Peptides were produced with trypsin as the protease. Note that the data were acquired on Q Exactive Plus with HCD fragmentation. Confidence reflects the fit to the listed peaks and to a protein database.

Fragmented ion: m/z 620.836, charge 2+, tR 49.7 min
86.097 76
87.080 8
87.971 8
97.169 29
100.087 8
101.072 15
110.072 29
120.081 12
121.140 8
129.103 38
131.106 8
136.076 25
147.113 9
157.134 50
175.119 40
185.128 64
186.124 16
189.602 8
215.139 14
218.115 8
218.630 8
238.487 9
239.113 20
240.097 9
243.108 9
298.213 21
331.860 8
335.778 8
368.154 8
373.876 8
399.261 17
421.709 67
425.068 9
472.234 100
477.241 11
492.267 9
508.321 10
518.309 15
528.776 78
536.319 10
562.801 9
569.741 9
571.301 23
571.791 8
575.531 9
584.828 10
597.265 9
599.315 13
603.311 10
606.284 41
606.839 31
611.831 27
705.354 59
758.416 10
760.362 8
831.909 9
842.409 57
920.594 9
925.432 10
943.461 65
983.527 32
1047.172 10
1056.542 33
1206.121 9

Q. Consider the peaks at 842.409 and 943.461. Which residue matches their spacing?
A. Subtraction gives 101.052, which matches the residue mass of threonine (T) (101.048).

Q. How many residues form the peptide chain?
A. 11 residues.

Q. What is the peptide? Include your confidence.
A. AIITHVENTSR
Estimated confidence: confident, 99%
Other possibilities: none found

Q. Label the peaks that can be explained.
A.
imm L/I: 86.097
imm H: 110.072
a2: 157.134
y1: 175.119
b2: 185.128
int IT: 215.139
int TH: 239.113
b3: 298.213
b4: 399.261
y7 2+: 421.709
y8 2+: 472.234
y4: 477.241
a5: 508.321
b5-H2O: 518.309
y9 2+: 528.776
b5: 536.319
y5: 606.284
precursor-H2O 2+: 611.831
y6: 705.354
y7: 842.409
y8: 943.461
y9: 1056.542

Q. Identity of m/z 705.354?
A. That's y6 at m/z 705.354, in other words the last 6 residues (VENTSR), charge 1+.

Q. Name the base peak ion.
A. Ion y8 2+ is the peak at m/z 472.234: the last 8 residues (THVENTSR), charge 2+.

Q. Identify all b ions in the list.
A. b2, b3, b4 and b5.